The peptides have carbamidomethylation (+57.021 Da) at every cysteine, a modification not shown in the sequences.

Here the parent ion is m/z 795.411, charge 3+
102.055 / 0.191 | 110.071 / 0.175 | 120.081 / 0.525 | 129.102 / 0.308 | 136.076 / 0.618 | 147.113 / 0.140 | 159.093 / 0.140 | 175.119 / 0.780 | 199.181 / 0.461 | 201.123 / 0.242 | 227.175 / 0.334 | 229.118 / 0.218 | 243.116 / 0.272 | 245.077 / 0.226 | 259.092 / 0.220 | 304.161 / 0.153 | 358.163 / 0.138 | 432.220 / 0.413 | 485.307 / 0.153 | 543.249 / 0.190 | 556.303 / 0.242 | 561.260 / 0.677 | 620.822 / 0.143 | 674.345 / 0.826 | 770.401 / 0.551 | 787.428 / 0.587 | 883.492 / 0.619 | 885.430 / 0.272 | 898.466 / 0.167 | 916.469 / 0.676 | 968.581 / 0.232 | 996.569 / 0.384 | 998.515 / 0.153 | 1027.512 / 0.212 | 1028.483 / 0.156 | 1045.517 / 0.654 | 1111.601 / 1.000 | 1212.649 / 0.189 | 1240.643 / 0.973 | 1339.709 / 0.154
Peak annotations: 102.06 imm(E), 175.12 y1, 199.18 a2, 201.12 internal LD-CO, 227.18 b2, 229.12 internal LD, 245.08 internal DE, 259.09 internal EE, 304.16 y2, 358.16 internal LDE, 432.22 y3, 543.25 y4-H2O, 556.30 b9++, 561.26 y4, 620.82 b10++, 674.35 y5, 770.40 b6, 787.43 y6, 883.49 b7, 898.47 y7-H2O, 916.47 y7, 968.58 a8, 996.57 b8, 1027.51 y8-H2O, 1028.48 y8-NH3, 1045.52 y8, 1111.60 b9, 1212.65 a10, 1240.64 b10, 1339.71 b11
Sequence: LLEREELLDEVEELLEQER
Certainty: very high
Modifications: none; Formula: C102H170N26O39; Calculated monoisotopic mass: 2383.2118 Da; Matched intensity: 81%; Bonds covered: 14 of 18; Stretches of unproven order: E3-E6

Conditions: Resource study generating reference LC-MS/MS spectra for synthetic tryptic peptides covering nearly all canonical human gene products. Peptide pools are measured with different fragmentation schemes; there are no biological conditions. Sample conditions: run type: standard. Ions fragmented via HCD. These are synthetic peptides, not a digest.